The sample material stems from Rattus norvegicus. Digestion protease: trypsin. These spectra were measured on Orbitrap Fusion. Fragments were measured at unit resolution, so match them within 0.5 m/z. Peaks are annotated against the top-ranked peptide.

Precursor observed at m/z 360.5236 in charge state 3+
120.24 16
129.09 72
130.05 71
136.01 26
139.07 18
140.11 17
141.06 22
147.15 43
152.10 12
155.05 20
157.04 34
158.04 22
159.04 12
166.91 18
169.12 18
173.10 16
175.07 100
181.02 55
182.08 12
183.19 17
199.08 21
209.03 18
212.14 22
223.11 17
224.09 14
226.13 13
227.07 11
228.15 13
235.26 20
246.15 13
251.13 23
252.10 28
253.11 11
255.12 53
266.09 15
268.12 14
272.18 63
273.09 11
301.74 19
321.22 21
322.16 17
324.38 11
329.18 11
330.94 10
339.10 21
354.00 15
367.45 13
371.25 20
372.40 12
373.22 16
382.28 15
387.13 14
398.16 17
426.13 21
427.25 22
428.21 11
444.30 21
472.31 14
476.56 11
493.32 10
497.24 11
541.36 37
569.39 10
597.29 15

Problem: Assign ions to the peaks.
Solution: 272.18 (y2 +PR), 373.22 (y3 +T), 444.30 (y4 +A), 541.36 (y5 +P), 426.13 (b4), 255.12 (y2-NH3), 427.25 (y4-NH3), 147.15 (a2), 157.04 (b2-H2O or y1-H2O), 175.07 (b2 or y1)

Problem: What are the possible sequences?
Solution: SSNHLPATPR
Posterior probability: 99%

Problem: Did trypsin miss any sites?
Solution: Zero missed sites.